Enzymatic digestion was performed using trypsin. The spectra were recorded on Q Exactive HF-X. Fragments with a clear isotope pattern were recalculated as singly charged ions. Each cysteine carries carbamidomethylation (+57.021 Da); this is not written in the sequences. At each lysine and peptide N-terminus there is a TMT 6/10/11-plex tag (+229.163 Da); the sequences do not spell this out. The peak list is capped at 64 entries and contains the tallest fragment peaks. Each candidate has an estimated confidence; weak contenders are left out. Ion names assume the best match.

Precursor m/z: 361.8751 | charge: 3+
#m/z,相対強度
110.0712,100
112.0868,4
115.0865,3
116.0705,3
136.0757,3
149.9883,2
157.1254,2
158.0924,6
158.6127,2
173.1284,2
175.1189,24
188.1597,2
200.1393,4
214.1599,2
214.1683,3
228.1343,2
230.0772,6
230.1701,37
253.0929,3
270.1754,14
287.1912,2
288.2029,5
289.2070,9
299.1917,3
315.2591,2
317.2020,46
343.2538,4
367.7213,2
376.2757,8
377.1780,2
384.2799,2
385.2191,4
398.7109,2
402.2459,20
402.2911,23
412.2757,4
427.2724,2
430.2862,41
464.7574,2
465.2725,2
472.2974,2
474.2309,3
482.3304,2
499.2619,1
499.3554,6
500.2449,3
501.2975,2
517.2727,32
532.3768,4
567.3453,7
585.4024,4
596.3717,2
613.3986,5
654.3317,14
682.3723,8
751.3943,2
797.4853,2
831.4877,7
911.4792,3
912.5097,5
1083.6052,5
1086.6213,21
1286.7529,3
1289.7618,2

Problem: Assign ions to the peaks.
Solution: 175.1189 [y1 +R], 288.2029 [y2 +L], 402.2459 [y3 +N], 517.2727 [y4 +D], 654.3317 [y5 +H], 317.2020 [b1 +S], 430.2862 [b2 +L], 567.3453 [b3 +H], 682.3723 [b4 +D], 398.7109 [b5^2 +N], 158.0924 [y1-17], 385.2191 [y3-17], 499.2619 [y4-18], 500.2449 [y4-17], 412.2757 [b2-18], 289.2070 [a1], 402.2911 [a2], 1083.6052 [p], 200.1393 [NL-28 internal], 228.1343 [NL internal], 230.0772 [DN internal], 253.0929 [HD internal], 110.0712 [imm. H], 112.0868 [imm. R-17], 230.1701 [cleaved tag]

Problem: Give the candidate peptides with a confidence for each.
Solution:
1. SLHDNLR (confidence 0.99)

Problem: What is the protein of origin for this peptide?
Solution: Glutamyl-tRNA(Gln) amidotransferase subunit B, mitochondrial (GATB, O75879), residues 197 to 203.

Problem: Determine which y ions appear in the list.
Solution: y1, y2, y3, y4 and y5.

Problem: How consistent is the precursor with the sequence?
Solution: Theory gives m/z 361.8751; the error is then -0.1 ppm.

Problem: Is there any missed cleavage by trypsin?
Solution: It has none.